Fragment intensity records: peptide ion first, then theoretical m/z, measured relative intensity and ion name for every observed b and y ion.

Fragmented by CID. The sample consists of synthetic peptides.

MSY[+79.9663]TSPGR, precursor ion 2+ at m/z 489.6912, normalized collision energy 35
175.119=8.0 <y_1>
219.080=23.0 <b_2>
232.140=6.0 <y_2>
259.140=3.0 <y_5^2+>
329.193=72.0 <y_3>
380.655=4.0 <y_6^2+>
416.225=54.0 <y_4>
424.171=21.0 <y_7^2+>
462.109=39.0 <b_3>
517.273=84.0 <y_5>
563.157=23.0 <b_4>
650.189=6.0 <b_5>
760.303=100.0 <y_6>
804.263=4.0 <b_7>
847.335=90.0 <y_7>

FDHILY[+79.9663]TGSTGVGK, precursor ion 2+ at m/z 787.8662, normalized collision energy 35
303.203=2.0 <y_3>
353.690=2.0 <y_8^2+>
360.224=7.0 <y_4>
400.162=29.0 <b_3>
461.272=7.0 <y_5>
475.205=2.0 <y_9^2+>
485.707=12.0 <b_7^2+>
513.246=30.0 <b_4>
514.218=9.0 <b_8^2+>
531.747=3.0 <y_10^2+>
548.304=8.0 <y_6>
557.734=3.0 <b_9^2+>
588.289=5.0 <y_11^2+>
605.325=16.0 <y_7>
608.258=7.0 <b_10^2+>
626.330=25.0 <b_5>
636.768=4.0 <b_11^2+>
656.818=81.0 <y_12^2+>
686.303=5.0 <b_12^2+>
706.373=29.0 <y_8>
714.813=11.0 <b_13^2+>
869.359=19.0 <b_6>
949.403=47.0 <y_9>
970.407=9.0 <b_7>
1027.428=6.0 <b_8>
1062.487=100.0 <y_10>
1114.460=2.0 <b_9>
1175.571=27.0 <y_11>
1215.508=3.0 <b_10>
1272.530=2.0 <b_11>
1312.630=1.0 <y_12>
1371.598=18.0 <b_12>
1427.657=6.0 <y_13>
1428.620=7.0 <b_13>

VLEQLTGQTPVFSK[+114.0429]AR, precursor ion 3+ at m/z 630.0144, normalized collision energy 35
213.160=17.0 <b_2>
246.156=3.0 <y_2>
288.167=4.0 <y_4^2+>
342.202=9.0 <b_3>
361.701=12.0 <y_5^2+>
411.235=1.0 <y_6^2+>
459.761=88.0 <y_7^2+>
470.261=14.0 <b_4>
488.294=10.0 <y_3>
510.285=38.0 <y_8^2+>
574.315=10.0 <y_9^2+>
575.326=26.0 <y_4>
583.345=38.0 <b_5>
602.825=63.0 <y_10^2+>
653.349=77.0 <y_11^2+>
684.393=19.0 <b_6>
709.891=64.0 <y_12^2+>
722.394=37.0 <y_5>
741.414=4.0 <b_7>
773.920=35.0 <y_13^2+>
821.463=15.0 <y_6>
838.442=100.0 <y_14^2+>
857.462=11.0 <b_15^2+>
869.473=12.0 <b_8>
894.984=7.0 <y_15^2+>
918.516=36.0 <y_7>
970.520=14.0 <b_9>
1019.563=5.0 <y_8>
1067.573=1.0 <b_10>
1166.642=4.0 <b_11>
1204.643=1.0 <y_10>

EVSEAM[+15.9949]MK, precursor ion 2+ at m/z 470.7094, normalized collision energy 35
147.113=15.0 <y_1>
229.118=80.0 <b_2>
278.153=40.0 <y_2>
316.150=10.0 <b_3>
356.654=100.0 <y_6^2+>
406.188=5.0 <y_7^2+>
425.189=50.0 <y_3>
496.226=80.0 <y_4>
625.268=20.0 <y_5>
663.265=5.0 <b_6>
712.300=45.0 <y_6>
794.306=10.0 <b_7>

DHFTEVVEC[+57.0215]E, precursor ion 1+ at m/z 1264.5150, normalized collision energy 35
400.162=8.0 <b_3>
437.134=1.0 <y_3>
501.209=6.0 <b_4>
536.202=2.0 <y_4>
630.252=30.0 <b_5>
635.271=2.0 <y_5>
729.320=94.0 <b_6>
764.313=2.0 <y_6>
828.389=100.0 <b_7>
865.361=7.0 <y_7>
957.431=97.0 <b_8>
1012.429=8.0 <y_8>
1117.462=73.0 <b_9>
1149.488=41.0 <y_9>

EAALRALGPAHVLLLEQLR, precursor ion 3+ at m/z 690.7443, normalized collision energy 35
288.203=3.0 <y_2>
363.219=1.0 <b_7^2+>
416.262=10.0 <y_3>
440.256=1.0 <b_9^2+>
475.775=1.0 <b_10^2+>
541.309=3.0 <b_5>
544.304=100.0 <b_11^2+>
545.304=41.0 <y_4>
560.846=14.0 <y_9^2+>
593.838=57.0 <b_12^2+>
596.364=2.0 <y_10^2+>
644.890=4.0 <y_11^2+>
650.380=67.0 <b_13^2+>
658.388=39.0 <y_5>
673.401=11.0 <y_12^2+>
706.922=33.0 <b_14^2+>
725.430=7.0 <b_7>
729.943=2.0 <y_13^2+>
763.464=23.0 <b_15^2+>
765.462=3.0 <y_14^2+>
771.472=43.0 <y_6>
782.452=6.0 <b_8>
827.986=13.0 <b_16^2+>
843.512=2.0 <y_15^2+>
879.505=1.0 <b_9>
884.556=75.0 <y_7>
892.015=9.0 <b_17^2+>
900.054=1.0 <y_16^2+>
935.573=5.0 <y_17^2+>
948.557=10.0 <b_18^2+>
950.542=25.0 <b_10>
971.091=1.0 <y_18^2+>
983.625=28.0 <y_8>
1087.601=2.0 <b_11>
1120.684=3.0 <y_9>

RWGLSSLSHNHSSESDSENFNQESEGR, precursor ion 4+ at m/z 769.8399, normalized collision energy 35
232.140=6.7 <y_2>
343.188=1.1 <b_2>
344.182=2.2 <b_6^2+>
353.162=2.2 <y_6^2+>
361.183=6.7 <y_3>
400.724=1.1 <b_7^2+>
410.183=4.4 <y_7^2+>
448.215=31.1 <y_4>
483.717=8.9 <y_8^2+>
513.293=1.1 <b_4>
540.739=12.2 <y_9^2+>
569.791=1.1 <b_10^2+>
577.258=34.4 <y_5>
594.271=15.6 <b_16^3+>
600.325=2.2 <b_5>
605.260=2.2 <y_10^2+>
623.282=12.2 <b_17^3+>
638.321=2.2 <b_11^2+>
648.776=3.3 <y_11^2+>
666.296=57.8 <b_18^3+>
681.837=2.2 <b_12^2+>
684.942=2.2 <y_18^3+>
687.357=3.3 <b_6>
704.311=100.0 <b_19^3+>
705.316=37.8 <y_6>
706.290=15.6 <y_12^2+>
725.353=1.1 <b_13^2+>
730.629=1.1 <y_19^3+>
749.806=4.4 <y_13^2+>
753.333=86.7 <b_20^3+>
759.639=1.1 <y_20^3+>
789.874=6.7 <b_14^2+>
791.348=44.4 <b_21^3+>
797.334=6.7 <y_21^3+>
819.359=46.7 <y_7>
834.034=20.0 <b_22^3+>
855.355=1.1 <y_23^3+>
877.048=16.7 <b_23^3+>
890.904=22.2 <b_16^2+>
893.050=2.2 <y_24^3+>
901.359=1.1 <y_16^2+>
906.059=18.9 <b_24^3+>
934.420=10.0 <b_17^2+>
949.073=43.3 <b_25^3+>
966.428=13.3 <y_8>
998.941=36.7 <b_18^2+>
1024.532=1.1 <b_9>
1055.962=28.9 <b_19^2+>
1080.470=12.2 <y_9>
1129.496=15.6 <b_20^2+>
1138.575=2.2 <b_10>
1186.518=7.8 <b_21^2+>
1209.513=1.1 <y_10>

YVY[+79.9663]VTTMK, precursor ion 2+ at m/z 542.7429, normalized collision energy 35
263.139=14.0 <b_2>
379.201=2.0 <y_3>
461.211=6.0 <y_7^2+>
480.249=4.0 <y_4>
506.169=9.0 <b_3>
579.317=8.0 <y_5>
605.237=2.0 <b_4>
706.285=1.0 <b_5>
822.347=100.0 <y_6>
921.415=7.0 <y_7>

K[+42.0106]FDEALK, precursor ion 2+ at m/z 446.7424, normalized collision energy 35
147.113=9.0 <y_1>
260.197=7.0 <y_2>
318.181=20.0 <b_2>
331.234=11.0 <y_3>
433.208=13.0 <b_3>
460.277=13.0 <y_4>
562.251=6.0 <b_4>
575.304=100.0 <y_5>
633.288=9.0 <b_5>
722.372=25.0 <y_6>
746.372=12.0 <b_6>

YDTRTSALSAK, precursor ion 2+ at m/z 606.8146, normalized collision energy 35
305.182=2.0 <y_3>
467.769=100.0 <y_9^2+>
677.383=1.0 <y_7>
795.363=1.0 <b_7>
908.447=4.0 <b_8>
995.479=3.0 <b_9>
1066.516=5.0 <b_10>

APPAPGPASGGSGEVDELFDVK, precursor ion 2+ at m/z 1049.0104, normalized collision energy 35
337.187=6.0 <b_4>
491.261=2.0 <b_6>
508.277=4.0 <y_4>
588.314=1.0 <b_7>
621.361=3.0 <y_5>
659.351=2.0 <b_8>
746.383=2.0 <b_9>
750.403=9.0 <y_6>
803.405=2.0 <b_10>
803.883=5.0 <y_16^2+>
832.394=2.0 <y_17^2+>
860.426=1.0 <b_11>
865.430=3.0 <y_7>
880.921=100.0 <y_18^2+>
916.439=1.0 <y_19^2+>
947.458=3.0 <b_12>
964.499=20.0 <y_8>
964.965=21.0 <y_20^2+>
1004.480=3.0 <b_13>
1013.492=30.0 <y_21^2+>
1093.541=1.0 <y_9>
1133.522=3.0 <b_14>
1150.563=3.0 <y_10>
1232.591=3.0 <b_15>
1237.595=2.0 <y_11>
1294.616=3.0 <y_12>
1347.618=6.0 <b_16>
1351.638=7.0 <y_13>
1438.670=4.0 <y_14>
1476.660=3.0 <b_17>
1589.744=2.0 <b_18>
1606.760=4.0 <y_16>
1663.781=2.0 <y_17>
1736.813=2.0 <b_19>
1760.834=24.0 <y_18>
1831.871=1.0 <y_19>
1851.840=7.0 <b_20>
1928.924=7.0 <y_20>
1950.908=1.0 <b_21>

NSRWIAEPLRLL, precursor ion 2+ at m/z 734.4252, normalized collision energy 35
245.186=3.5 <y_2>
358.183=10.5 <b_3>
401.287=5.8 <y_3>
429.217=2.3 <b_7^2+>
477.743=3.5 <b_8^2+>
514.371=3.5 <y_4>
534.285=5.8 <b_9^2+>
544.263=7.0 <b_4>
555.837=4.7 <y_9^2+>
611.424=100.0 <y_5>
612.336=77.9 <b_10^2+>
633.888=27.9 <y_10^2+>
657.347=15.1 <b_5>
668.878=97.7 <b_11^2+>
677.404=84.9 <y_11^2+>
728.384=5.8 <b_6>
740.466=4.7 <y_6>
811.504=25.6 <y_7>
857.426=86.0 <b_7>
924.588=19.8 <y_8>
954.479=4.7 <b_8>
1067.563=12.8 <b_9>
1110.667=31.4 <y_9>
1223.664=3.5 <b_10>
1266.768=3.5 <y_10>
1336.748=2.3 <b_11>